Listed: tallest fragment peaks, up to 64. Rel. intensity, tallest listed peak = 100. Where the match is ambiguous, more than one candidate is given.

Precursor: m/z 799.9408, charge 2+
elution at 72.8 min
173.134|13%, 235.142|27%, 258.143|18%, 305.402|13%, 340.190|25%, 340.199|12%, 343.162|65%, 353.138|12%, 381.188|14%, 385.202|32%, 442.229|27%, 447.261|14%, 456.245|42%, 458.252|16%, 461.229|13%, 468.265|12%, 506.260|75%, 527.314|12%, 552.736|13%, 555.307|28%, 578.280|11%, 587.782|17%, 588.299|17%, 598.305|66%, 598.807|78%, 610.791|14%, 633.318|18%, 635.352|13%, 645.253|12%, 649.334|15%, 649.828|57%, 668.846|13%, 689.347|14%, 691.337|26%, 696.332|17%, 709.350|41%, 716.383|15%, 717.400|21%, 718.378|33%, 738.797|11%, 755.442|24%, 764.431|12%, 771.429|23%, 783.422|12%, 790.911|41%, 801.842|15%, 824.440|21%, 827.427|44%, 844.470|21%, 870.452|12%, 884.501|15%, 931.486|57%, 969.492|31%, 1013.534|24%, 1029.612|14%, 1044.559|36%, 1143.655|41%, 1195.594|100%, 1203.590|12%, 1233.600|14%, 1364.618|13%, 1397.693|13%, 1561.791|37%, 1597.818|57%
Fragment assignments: y4 506.260, y7 844.470, y8 931.486, y9 1044.559, y10 1143.655, b3 343.162, b4 456.245, b5 555.307, b7 755.442, y7-NH3 827.427, a5 527.314, internal NDIV 442.229
Proposed sequence: INDIVISQPIPDFK, probability 0.90
Theoretical neutral mass: 1597.8716 Da; Precursor error: -2.8 ppm; Explained intensity: 28%; Bonds covered: 6 of 13; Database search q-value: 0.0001

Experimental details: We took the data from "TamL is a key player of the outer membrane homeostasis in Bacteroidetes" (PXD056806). Source species: Flavobacterium johnsoniae. The sample: medium: CYE medium. Proteolysis: trypsin. For these measurements the instrument was timsTOF Pro.